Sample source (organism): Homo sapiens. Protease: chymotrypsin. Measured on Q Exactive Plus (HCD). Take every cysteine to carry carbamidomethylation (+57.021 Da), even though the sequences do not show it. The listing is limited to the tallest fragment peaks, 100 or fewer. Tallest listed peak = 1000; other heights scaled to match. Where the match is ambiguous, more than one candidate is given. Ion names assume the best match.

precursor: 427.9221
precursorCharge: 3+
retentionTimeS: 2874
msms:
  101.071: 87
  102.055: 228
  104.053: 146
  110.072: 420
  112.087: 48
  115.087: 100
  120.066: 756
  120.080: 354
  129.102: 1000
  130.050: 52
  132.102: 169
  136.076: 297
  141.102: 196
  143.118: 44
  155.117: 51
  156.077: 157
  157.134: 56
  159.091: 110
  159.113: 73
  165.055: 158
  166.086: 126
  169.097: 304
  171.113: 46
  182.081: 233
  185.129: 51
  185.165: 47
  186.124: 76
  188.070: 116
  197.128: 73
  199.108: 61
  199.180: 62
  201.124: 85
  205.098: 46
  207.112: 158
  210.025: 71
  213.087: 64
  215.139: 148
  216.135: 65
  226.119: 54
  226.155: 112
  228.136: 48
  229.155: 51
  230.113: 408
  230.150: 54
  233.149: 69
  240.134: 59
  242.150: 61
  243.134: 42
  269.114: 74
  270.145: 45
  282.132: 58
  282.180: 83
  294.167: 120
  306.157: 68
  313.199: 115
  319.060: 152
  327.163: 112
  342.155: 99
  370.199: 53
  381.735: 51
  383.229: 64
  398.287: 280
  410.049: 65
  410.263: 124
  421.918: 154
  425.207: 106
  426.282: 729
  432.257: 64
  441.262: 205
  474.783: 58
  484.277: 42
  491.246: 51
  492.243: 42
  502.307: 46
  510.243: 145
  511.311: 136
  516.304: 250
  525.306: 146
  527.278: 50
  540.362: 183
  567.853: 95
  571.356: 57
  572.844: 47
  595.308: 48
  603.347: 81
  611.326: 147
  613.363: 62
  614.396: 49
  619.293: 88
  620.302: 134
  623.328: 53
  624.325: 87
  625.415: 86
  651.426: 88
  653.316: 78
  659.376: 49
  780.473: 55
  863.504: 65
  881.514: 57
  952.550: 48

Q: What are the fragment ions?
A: y1 = 120.066, b4 = 426.282, b2-NH3++ = 120.080, a4 = 398.287, b10-H2O++ = 516.304, y1-H2O = 102.055, b8++ = 441.262, prec-H2O+++ = 421.918, y2-H2O = 215.139, b10++ = 525.306, b3 = 313.199, b6 = 651.426, int. PAL = 282.180, y2 = 233.149, b8-H2O = 863.504, y4-H2O = 383.229, b8-H2O++ = 432.257, b8 = 881.514, b7 = 780.473, b7-H2O++ = 381.735, imm R-NH3 = 112.087, y9-NH3 = 952.550, b11-H2O++ = 572.844, int. TPA = 270.145, y5-H2O = 484.277

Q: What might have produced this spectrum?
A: RVGIPKETPALT [near certain]

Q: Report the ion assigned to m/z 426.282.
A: Ion b4 is the peak at m/z 426.282: the first 4 residues (RVGI), charge 1+.

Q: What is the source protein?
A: 3-ketoacyl-CoA thiolase, mitochondrial (ACAA2, P42765), residues 76 to 87.

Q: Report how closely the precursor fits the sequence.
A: Theoretical m/z = 427.9224, thus error = -0.6 ppm.